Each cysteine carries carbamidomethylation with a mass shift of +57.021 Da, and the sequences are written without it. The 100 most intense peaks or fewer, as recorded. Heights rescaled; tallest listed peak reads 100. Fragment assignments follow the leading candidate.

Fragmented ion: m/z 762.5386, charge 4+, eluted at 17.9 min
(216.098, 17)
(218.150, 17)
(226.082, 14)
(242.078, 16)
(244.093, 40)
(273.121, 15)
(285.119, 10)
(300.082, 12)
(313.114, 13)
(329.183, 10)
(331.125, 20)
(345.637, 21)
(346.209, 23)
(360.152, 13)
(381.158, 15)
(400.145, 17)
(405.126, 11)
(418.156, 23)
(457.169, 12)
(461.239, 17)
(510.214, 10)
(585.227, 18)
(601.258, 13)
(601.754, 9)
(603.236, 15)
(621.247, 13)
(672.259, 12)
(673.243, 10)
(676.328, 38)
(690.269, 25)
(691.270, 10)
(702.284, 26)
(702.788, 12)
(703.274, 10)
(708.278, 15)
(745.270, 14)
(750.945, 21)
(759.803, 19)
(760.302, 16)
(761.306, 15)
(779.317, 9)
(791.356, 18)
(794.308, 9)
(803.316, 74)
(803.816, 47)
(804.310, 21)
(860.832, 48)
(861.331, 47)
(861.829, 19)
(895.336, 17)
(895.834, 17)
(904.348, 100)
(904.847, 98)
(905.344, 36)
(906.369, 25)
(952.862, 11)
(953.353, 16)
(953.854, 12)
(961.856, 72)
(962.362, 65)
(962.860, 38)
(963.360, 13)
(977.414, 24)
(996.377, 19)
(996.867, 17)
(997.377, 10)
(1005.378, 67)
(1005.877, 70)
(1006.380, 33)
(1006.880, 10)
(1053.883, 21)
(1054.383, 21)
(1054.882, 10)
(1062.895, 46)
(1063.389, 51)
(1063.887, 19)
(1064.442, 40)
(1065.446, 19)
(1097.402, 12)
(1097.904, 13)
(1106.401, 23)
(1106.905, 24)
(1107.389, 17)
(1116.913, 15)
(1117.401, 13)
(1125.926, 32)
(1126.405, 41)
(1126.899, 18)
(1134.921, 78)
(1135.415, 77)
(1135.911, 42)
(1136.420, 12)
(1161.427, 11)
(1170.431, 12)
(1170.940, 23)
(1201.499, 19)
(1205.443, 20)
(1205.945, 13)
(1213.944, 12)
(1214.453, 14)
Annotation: 218.150 [y2] | 346.209 [y3] | 461.239 [y4] | 676.328 [y6] | 791.356 [y7] | 906.369 [y8] | 977.414 [y9] | 1064.442 [y10] | 1201.499 [y11] | 601.258 [y11++] | 702.284 [y13++] | 759.803 [y14++] | 803.316 [y15++] | 860.832 [y16++] | 904.348 [y17++] | 603.236 [y17+++] | 961.856 [y18++] | 1005.378 [y19++] | 1062.895 [y20++] | 1106.401 [y21++] | 1134.921 [y22++] | 1170.431 [y23++] | 1213.944 [y24++] | 621.247 [b7] | 708.278 [b8] | 779.317 [b9] | 329.183 [y3-NH3] | 794.308 [y15-H2O++] | 895.336 [y17-H2O++] | 952.862 [y18-H2O++] | 953.353 [y18-NH3++] | 996.377 [y19-H2O++] | 1053.883 [y20-H2O++] | 1097.402 [y21-H2O++] | 1125.926 [y22-H2O++] | 1126.405 [y22-NH3++] | 1161.427 [y23-H2O++] | 1205.443 [y24-NH3++] | 244.093 [b3-H2O] | 331.125 [b4-H2O] | 418.156 [b5-H2O] | 690.269 [b8-H2O] | 216.098 [int(QS)] | 273.121 [int(SGQ)] | 360.152 [int(SSGQ)] | 405.126 [int(SDSD)] | 601.754 [y11++ M+1] | 691.270 [b8-H2O M+1] | 702.788 [y13++ M+1] | 760.302 [y14++ M+1] | 803.816 [y15++ M+1] | 861.331 [y16++ M+1] | 861.829 [y16++ M+2] | 895.834 [y17-H2O++ M+1] | 904.847 [y17++ M+1] | 905.344 [y17++ M+2] | 953.854 [y18-NH3++ M+1] | 962.362 [y18++ M+1] | 962.860 [y18++ M+2] | 963.360 [y18++ M+3] | 1005.877 [y19++ M+1] | 1006.380 [y19++ M+2] | 1006.880 [y19++ M+3] | 1054.383 [y20-H2O++ M+1] | 1054.882 [y20-H2O++ M+2] | 1063.389 [y20++ M+1] | 1063.887 [y20++ M+2] | 1065.446 [y10 M+1] | 1097.904 [y21-H2O++ M+1] | 1106.905 [y21++ M+1] | 1126.899 [y22-NH3++ M+1] | 1135.415 [y22++ M+1] | 1135.911 [y22++ M+2] | 1136.420 [y22++ M+3] | 1170.940 [y23++ M+1] | 1205.945 [y24-NH3++ M+1] | 1214.453 [y24++ M+1]
Potential peptides:
#1 SSSSSGQSAGSDSDSDSDSDHSADDSQDQAK [confident, 99%]
Monoisotopic mass: 3046.1264 Da; Backbone bonds with an ion: 21 of 30; Source protein: UPAR/Ly6 domain-containing protein (RvY_17108-1, A0A1D1W1V6); Residues: 496-526

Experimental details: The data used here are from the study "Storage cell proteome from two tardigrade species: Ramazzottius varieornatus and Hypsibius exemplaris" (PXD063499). Organisms in this study: Ramazzottius varieornatus and Hypsibius exemplaris. Two tardigrade species with different desiccation tolerance were compared by proteomics of their isolated storage cells, aiming to identify protein differences that could explain the tolerance disparity. Storage cells were isolated from starved adult animals of each species. Storage cells from 100 starved adults per replicate isolated in HBSS, filtered (35 µm), processed with iST kit (lysis, trypsin digestion); nanoLC C18 120 min gradient, Orbitrap Exploris 480 with FAIMS (CV -45/-60), DDA HCD. Sample details: material: storage cells; treatment: starved 48 h. Digestion of the proteins employed trypsin. The fragmentation method was HCD, and the measurements were made on Orbitrap Exploris 480.